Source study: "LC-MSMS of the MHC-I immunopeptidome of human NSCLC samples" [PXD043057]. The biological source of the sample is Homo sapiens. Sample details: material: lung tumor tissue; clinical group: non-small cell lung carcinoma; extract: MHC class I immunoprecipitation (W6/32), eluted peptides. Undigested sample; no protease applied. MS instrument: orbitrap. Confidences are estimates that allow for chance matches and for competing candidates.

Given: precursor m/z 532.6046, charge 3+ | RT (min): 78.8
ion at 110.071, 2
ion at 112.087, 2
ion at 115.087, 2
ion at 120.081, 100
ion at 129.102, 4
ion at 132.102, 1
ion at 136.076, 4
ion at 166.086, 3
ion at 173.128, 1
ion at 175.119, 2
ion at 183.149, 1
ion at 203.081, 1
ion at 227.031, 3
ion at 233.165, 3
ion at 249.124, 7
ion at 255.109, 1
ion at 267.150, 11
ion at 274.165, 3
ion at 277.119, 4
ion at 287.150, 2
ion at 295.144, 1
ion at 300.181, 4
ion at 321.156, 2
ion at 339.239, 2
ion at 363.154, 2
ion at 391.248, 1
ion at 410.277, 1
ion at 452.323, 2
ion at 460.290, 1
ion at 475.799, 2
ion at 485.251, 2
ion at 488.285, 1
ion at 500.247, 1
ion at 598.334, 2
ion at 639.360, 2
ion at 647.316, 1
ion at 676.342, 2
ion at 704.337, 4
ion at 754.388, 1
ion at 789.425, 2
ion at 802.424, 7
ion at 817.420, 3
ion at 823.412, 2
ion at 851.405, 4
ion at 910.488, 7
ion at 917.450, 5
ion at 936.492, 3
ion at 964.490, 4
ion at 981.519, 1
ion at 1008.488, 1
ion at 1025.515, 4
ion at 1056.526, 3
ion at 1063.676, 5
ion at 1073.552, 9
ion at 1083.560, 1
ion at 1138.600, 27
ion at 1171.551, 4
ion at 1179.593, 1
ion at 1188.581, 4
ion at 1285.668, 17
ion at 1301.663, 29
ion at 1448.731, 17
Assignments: y3 +FRY at 485.25; y4 +L at 598.33; y6 +GF at 802.42; y7 +D at 917.45; y8 +R at 1073.55; y9 +D at 1188.58; y10 +L at 1301.66; y11 +F at 1448.73; b2 +FF at 295.14; b7 at 851.41; y2-NH3 at 321.16; y8-NH3 at 1056.53; y9-NH3 at 1171.55; a2 at 267.15; a7 at 823.41; internal LDRD at 500.25; immonium R-NH3 at 112.09; immonium F at 120.08; immonium Y at 136.08
Potential peptides:
1. FFLDRDGFLFRY (favoured)
2. FFIDRDGFLFRY (outside chance)
The sequence fits with Ile and with Leu.